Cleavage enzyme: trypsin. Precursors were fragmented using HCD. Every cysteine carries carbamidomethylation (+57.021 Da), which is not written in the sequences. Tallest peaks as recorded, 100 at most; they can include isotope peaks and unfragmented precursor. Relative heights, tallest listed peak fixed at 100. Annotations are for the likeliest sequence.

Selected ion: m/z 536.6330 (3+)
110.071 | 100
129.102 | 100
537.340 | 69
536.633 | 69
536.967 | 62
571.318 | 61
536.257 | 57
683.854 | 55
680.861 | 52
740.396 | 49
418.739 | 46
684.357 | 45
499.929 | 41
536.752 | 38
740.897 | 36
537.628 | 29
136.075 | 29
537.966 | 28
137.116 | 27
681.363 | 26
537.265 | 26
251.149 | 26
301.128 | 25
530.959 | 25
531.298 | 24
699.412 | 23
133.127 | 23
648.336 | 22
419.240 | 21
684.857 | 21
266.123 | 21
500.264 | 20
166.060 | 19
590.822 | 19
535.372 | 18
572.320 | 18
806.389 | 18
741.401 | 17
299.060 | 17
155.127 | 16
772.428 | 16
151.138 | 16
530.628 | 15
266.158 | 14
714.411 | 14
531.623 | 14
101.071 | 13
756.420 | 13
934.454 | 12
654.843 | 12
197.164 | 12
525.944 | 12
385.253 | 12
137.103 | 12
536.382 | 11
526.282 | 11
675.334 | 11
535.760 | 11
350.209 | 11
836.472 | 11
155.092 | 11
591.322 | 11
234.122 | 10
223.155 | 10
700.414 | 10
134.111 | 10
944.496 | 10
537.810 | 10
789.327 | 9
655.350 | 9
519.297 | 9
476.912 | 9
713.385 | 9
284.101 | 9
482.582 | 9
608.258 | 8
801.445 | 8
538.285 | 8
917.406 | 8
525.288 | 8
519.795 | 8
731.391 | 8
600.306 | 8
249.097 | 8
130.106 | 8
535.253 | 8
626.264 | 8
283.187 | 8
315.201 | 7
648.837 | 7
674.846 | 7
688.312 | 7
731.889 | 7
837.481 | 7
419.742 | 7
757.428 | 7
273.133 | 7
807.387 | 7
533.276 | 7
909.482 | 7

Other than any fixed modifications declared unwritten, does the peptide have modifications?
No.

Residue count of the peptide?
14 residues in total.

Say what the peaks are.
385.253 (y3), 571.318 (y5), 699.412 (y6), 350.209 (y6²⁺), 836.472 (y7), 418.739 (y7²⁺), 590.822 (y10²⁺), 648.336 (y11²⁺), 683.854 (y12²⁺), 740.396 (y13²⁺), 909.482 (b8), 674.846 (y12-H2O²⁺), 675.334 (y12-NH3²⁺), 731.391 (y13-H2O²⁺), 530.628 (precursor-H2O³⁺), 530.959 (precursor-NH3³⁺), 536.633 (precursor³⁺), 110.071 (Imm-H), 419.240 (y7²⁺ isotope), 419.742 (y7²⁺ 2nd isotope), 531.298 (precursor-NH3³⁺ isotope), 536.967 (precursor³⁺ isotope), 572.320 (y5 isotope), 591.322 (y10²⁺ isotope), 648.837 (y11²⁺ isotope), 684.357 (y12²⁺ isotope), 684.857 (y12²⁺ 2nd isotope), 700.414 (y6 isotope), 731.889 (y13-H2O²⁺ isotope), 740.897 (y13²⁺ isotope), 741.401 (y13²⁺ 2nd isotope), 837.481 (y7 isotope)

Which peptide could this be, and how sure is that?
  KLADKTDHKGELPR | 99%

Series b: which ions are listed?
b8.

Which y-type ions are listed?
y3, y5, y6, y7, y10, y11, y12 and y13.

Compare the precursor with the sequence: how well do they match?
By calculation the m/z is 536.6336, which means an error of -1.2 ppm.

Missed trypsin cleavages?
The chain stayed uncut after K1, K5 and K9, which makes 3.